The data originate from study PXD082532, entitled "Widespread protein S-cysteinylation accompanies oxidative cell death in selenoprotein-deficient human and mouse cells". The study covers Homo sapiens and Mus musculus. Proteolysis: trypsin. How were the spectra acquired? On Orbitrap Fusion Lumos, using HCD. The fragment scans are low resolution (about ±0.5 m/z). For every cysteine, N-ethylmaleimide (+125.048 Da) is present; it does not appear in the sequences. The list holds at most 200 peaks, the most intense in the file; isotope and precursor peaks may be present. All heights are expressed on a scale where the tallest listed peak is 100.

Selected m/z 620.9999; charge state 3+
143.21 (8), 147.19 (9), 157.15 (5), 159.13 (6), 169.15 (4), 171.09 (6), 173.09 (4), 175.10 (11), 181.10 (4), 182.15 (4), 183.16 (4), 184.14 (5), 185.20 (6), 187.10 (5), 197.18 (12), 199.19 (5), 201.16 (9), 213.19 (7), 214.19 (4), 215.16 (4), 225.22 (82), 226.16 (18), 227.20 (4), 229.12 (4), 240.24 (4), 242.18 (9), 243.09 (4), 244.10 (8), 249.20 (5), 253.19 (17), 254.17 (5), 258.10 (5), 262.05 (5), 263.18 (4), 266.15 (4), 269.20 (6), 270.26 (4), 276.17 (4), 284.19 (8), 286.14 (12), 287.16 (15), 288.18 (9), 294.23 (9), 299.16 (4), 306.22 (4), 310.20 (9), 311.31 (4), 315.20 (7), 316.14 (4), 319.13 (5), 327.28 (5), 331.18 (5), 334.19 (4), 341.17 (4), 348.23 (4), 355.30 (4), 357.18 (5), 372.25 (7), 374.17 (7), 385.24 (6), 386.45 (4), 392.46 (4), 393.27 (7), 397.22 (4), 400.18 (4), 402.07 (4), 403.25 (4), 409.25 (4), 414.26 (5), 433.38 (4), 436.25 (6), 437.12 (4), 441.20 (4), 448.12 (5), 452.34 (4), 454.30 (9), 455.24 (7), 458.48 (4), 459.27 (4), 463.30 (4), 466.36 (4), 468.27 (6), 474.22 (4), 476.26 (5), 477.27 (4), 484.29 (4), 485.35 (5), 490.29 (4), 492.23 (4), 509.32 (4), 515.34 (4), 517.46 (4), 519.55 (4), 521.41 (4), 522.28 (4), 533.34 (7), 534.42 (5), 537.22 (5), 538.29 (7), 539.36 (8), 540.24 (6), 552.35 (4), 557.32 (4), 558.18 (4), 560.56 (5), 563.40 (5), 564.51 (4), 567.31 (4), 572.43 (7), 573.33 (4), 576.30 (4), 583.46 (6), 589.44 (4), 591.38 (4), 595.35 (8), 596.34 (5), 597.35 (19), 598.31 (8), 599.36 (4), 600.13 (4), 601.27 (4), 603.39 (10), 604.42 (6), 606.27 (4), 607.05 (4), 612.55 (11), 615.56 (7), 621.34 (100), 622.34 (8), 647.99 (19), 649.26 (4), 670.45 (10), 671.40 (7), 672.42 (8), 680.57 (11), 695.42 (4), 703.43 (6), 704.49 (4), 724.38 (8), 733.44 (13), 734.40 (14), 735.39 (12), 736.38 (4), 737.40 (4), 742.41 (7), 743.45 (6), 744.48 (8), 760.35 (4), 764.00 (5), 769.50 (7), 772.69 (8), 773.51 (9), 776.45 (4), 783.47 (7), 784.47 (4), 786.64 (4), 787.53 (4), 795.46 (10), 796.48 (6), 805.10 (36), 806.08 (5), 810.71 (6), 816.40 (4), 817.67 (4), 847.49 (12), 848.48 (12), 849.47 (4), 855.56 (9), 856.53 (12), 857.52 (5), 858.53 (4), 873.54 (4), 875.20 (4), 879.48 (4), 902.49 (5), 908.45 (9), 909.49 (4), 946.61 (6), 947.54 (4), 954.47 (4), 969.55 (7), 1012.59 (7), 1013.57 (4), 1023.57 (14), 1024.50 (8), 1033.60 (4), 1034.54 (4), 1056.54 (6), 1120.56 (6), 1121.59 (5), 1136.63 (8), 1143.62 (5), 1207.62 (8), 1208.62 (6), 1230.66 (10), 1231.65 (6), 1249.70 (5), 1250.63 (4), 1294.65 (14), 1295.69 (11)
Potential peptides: {"(+26)-ILGSGISSSSVLHGM(ox)VFK": 0.80}
Peak labels: y1 = 147.19, y3²⁺ = 197.18, a2 = 225.22, b2 = 253.19, y2 = 294.23, b3 = 310.20, y3 = 393.27, b5 = 454.30, a6 = 539.36, b6 = 567.31, y5 = 597.35, y5 M+1 = 598.31, y12²⁺ = 647.99, y6 = 734.40, y16²⁺ = 805.10, y7 = 847.49, y8 = 946.61, y8 M+1 = 947.54, y9 = 1033.60, y10 = 1120.56, y10 M+1 = 1121.59, y11 = 1207.62, y11 M+1 = 1208.62, y12 = 1294.65, y12 M+1 = 1295.69